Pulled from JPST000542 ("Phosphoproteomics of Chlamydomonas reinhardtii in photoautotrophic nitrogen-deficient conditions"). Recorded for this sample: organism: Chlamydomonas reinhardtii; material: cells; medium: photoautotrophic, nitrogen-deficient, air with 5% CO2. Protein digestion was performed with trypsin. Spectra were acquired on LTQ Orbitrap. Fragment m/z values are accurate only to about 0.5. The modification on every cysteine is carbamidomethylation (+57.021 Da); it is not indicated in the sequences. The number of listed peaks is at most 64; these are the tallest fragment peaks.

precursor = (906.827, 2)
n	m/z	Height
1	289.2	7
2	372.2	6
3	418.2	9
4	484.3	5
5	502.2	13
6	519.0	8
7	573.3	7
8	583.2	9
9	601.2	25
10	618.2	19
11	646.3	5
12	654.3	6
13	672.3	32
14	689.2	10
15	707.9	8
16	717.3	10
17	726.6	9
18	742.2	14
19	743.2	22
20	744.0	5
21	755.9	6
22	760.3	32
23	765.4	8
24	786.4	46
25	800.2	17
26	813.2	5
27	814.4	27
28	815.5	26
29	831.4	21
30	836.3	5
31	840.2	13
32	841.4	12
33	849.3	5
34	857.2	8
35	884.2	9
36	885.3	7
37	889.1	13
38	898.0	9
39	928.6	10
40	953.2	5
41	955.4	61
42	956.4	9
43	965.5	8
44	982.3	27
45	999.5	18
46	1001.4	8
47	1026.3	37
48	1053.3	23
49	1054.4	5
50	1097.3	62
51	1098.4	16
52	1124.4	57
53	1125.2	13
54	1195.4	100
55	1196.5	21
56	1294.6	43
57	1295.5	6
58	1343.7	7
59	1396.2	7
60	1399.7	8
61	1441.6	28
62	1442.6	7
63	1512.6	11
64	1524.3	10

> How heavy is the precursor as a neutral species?
1811.639 Da; that is (m/z − 1.00728) times 2.

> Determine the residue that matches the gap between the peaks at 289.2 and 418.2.
gap=129.0; residue=glutamate (E); residue mass=129.0

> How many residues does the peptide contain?
Its length is 17 residues.

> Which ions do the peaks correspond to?
289.2: y3 +GGR
418.2: y4 +E
982.3: y8
1053.3: y9 +A
1124.4: y10 +A
1195.4: y11 +A
1294.6: y12 +V
1441.6: y13 +F
1512.6: y14 +A
372.2: b4
618.2: b6 +FV
760.3: b8 +AA
831.4: b9 +A
717.3: y7-H3PO4
884.2: y8-H3PO4
955.4: y9-H3PO4
1026.3: y10-H3PO4
1343.7: y13-H3PO4
707.9: y14-H3PO4++
765.4: y15-H3PO4++
502.2: b5-NH3
601.2: b6-NH3
672.3: b7-NH3 or y13-H3PO4++
814.4: b9-NH3 or y15++
898.0: precursor-H2O++
885.3: y8-H3PO4 isotope
956.4: y9-H3PO4 isotope
1054.4: y9 isotope
1125.2: y10 isotope
1295.5: y12 isotope
1442.6: y13 isotope

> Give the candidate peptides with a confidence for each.
ANDAFVAAAS(+79.97)S(+79.97)DDEGGR
Probability correct: 0.99

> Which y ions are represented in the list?
y3, y4, y8, y9, y10, y11, y12, y13 and y14.

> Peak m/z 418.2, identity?
Ion y4 is the peak at m/z 418.2: the last 4 residues (EGGR), charge 1+.